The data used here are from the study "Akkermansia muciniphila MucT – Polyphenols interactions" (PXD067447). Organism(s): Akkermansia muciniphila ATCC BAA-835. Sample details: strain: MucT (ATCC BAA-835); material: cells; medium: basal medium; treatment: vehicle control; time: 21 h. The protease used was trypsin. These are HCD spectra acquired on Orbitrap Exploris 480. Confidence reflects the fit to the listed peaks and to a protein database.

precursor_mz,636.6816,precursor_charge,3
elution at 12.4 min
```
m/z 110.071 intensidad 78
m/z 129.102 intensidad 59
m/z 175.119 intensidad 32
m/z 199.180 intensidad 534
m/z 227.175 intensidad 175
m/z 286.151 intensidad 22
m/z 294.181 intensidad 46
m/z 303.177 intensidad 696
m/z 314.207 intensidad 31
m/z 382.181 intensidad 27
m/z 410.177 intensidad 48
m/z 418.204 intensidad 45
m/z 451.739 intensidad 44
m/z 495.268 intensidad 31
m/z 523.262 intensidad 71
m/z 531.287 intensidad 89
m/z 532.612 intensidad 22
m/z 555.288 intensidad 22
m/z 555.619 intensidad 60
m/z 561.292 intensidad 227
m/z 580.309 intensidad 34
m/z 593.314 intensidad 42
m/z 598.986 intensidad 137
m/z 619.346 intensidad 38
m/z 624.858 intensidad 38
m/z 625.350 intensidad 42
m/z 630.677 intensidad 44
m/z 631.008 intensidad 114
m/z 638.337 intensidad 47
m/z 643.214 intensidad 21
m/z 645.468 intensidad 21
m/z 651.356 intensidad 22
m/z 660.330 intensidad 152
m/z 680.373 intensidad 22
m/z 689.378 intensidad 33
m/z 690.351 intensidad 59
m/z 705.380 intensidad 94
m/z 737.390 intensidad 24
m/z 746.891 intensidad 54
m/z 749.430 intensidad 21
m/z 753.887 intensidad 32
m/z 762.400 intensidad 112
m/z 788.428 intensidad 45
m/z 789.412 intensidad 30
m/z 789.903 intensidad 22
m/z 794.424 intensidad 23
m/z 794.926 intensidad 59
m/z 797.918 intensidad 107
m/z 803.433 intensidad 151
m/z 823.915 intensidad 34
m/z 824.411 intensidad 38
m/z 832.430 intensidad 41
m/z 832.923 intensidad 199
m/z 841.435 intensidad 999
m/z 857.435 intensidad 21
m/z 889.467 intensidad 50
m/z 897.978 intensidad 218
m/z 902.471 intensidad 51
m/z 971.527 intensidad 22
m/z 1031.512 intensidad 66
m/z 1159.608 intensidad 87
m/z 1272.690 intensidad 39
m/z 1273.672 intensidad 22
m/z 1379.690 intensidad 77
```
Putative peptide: LLSANHLKENKELDQR - 99%
Elemental formula: C81H138N26O27
Monoisotopic mass: 1907.0225 Da
Precursor mass error: +0.3 ppm
Explained intensity: 84%
Protein: SufBD protein (Amuc_0489, B2UNV7)
Measured neutral mass: 1907.023 Da
Peak labels:
110.071,immonium H
175.119,y1
199.180,a2
227.175,b2
286.151,y2-NH3
303.177,y2
314.207,b3
410.177,internal SANH
418.204,y3
451.739,y7(2+)
531.287,y4
561.292,y14(3+)
580.309,y9(2+)
598.986,y15(3+)
624.858,b11(2+)
630.677,precursor-H2O(3+)
631.008,precursor-NH3(3+)
660.330,y5
680.373,b12-H2O(2+)
689.378,b12(2+)
705.380,y11(2+)
749.430,b7
753.887,y12-NH3(2+)
762.400,y12(2+)
788.428,y6
789.412,y13-NH3(2+)
794.424,b14-H2O(2+)
794.926,b14-NH3(2+)
797.918,y13(2+)
803.433,b14(2+)
832.430,y14-H2O(2+)
832.923,y14-NH3(2+)
841.435,y14(2+)
889.467,y15-NH3(2+)
897.978,y15(2+)
902.471,y7
1031.512,y8
1159.608,y9
1272.690,y10